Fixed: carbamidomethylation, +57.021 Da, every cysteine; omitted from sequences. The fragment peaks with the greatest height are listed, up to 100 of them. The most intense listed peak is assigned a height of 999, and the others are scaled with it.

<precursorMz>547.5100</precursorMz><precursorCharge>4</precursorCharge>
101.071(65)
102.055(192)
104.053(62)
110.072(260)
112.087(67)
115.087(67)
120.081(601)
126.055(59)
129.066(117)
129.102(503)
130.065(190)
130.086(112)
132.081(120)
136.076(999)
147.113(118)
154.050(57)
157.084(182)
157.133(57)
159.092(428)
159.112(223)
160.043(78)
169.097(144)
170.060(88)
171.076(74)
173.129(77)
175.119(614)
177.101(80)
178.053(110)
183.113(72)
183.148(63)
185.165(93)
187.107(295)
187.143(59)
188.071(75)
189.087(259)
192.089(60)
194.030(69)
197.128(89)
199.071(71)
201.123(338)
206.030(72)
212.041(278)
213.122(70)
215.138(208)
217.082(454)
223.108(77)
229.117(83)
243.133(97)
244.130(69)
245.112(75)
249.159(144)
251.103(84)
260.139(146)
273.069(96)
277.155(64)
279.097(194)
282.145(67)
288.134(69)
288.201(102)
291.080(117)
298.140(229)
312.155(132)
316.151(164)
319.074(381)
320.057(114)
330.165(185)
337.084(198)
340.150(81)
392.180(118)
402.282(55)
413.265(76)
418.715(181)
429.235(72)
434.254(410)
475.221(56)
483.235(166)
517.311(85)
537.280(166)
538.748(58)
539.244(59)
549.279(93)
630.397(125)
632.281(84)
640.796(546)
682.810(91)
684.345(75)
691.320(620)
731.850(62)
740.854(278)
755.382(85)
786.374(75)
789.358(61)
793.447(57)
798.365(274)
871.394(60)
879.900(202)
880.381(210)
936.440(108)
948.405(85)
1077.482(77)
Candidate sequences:
1) VSELYDVTWEEMRDKMR (confidence 0.99)
Theoretical neutral mass: 2186.0136 Da | Mass error: -1.2 ppm | Cleavages seen: 12 of 16 | Organism: Homo sapiens | Order taken from the database: V1-S2, W9-E10, M12-R13, K15-M16
Ion assignments:
102.06	immonium E
104.05	immonium M
112.09	immonium R-NH3
136.08	immonium Y
159.09	immonium W
159.11	a2
169.10	b2-H2O
173.13	internal-VT-CO
175.12	y1
183.11	internal-VT-H2O
187.11	b2
189.09	internal-SE-CO
199.07	internal-SE-H2O
201.12	internal-VT
215.14	internal-EL-CO
217.08	internal-SE
243.13	internal-EL
244.13	internal-DK
249.16	internal-LY-CO
251.10	internal-YD-CO
260.14	internal-TW-CO
277.16	internal-LY
279.10	internal-YD
288.13	internal-TW
298.14	b3-H2O
312.16	internal-SEL-H2O
316.15	b3
330.17	internal-SEL
392.18	internal-LYD
418.72	y6++
429.24	b4
434.25	y3
483.24	y7++
538.75	y8-H2O++
539.24	y8-NH3++
549.28	y4
632.28	y9-NH3++
640.80	y9++
682.81	y10-NH3++
691.32	y10++
731.85	y11-H2O++
740.85	y11++
789.36	y12-H2O++
798.37	y12++
871.39	y13-NH3++
879.90	y13++
936.44	y14++
1077.48	y8-NH3

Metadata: The sample originates from Homo sapiens. Experimental condition: material: peripheral blood mononuclear cells; treatment: inflammatory stimulation; extract: nuclear proteins; method: Q Exactive LC-MS/MS. Proteins were proteolysed with trypsin. For these spectra the fragmentation method was HCD.